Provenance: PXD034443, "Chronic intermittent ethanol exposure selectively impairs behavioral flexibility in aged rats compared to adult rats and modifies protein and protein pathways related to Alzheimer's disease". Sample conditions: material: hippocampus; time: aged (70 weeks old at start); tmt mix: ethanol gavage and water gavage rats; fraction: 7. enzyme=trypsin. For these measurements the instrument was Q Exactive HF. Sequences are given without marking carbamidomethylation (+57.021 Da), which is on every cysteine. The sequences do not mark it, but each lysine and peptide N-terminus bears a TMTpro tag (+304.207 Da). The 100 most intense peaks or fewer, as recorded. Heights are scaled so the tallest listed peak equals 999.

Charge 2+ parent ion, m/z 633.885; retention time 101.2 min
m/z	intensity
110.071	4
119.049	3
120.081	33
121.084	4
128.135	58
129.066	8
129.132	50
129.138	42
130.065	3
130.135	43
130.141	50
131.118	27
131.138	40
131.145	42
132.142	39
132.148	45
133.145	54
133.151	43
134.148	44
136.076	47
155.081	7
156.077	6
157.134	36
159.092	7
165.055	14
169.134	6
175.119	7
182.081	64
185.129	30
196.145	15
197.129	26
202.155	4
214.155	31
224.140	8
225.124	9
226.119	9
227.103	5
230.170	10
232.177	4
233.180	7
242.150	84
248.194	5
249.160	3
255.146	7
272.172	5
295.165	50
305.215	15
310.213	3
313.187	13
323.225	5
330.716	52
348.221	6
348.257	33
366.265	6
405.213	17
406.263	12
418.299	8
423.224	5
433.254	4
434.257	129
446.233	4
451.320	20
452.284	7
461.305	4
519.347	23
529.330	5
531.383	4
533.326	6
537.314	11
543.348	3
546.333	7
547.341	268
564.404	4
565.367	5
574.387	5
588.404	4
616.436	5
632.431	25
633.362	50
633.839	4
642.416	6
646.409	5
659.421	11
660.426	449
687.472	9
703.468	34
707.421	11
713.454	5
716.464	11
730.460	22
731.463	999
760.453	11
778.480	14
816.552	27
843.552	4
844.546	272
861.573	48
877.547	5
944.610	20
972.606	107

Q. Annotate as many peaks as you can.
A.
y1 +Y: 182.081
y2 +I: 295.165
y3 +Q: 423.224
b1 +E: 434.257
b2 +I: 547.341
b3 +L: 660.426
b4 +A: 731.463
b5 +L: 844.546
b6 +Q: 972.606
y3-H2O: 405.213
b2-H2O: 529.330
b3-H2O: 642.416
b4-H2O: 713.454
a1: 406.263
a2: 519.347
a4: 703.468
a5: 816.552
a6: 944.610
internal LA-CO: 157.134
internal LA: 185.129
internal LQ-CO: 214.155
internal LQ: 242.150
internal ALQ: 313.187
imm(Y): 136.076
tag ion: 305.215
reporter: 128.135
reporter: 129.132
reporter: 129.138
reporter: 130.135
reporter: 130.141
reporter: 131.138
reporter: 131.145
reporter: 132.142
reporter: 132.148
reporter: 133.145
reporter: 133.151
reporter: 134.148

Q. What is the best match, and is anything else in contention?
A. EILALQIY - 99%

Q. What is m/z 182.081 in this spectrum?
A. The peak at m/z 182.081 belongs to y1, i.e. the last residue (Y), charge 1+.

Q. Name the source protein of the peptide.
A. TNF receptor-associated factor (Traf3, A0A0G2K7X2), residues 151 to 158.

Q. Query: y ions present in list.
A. y1, y2 and y3.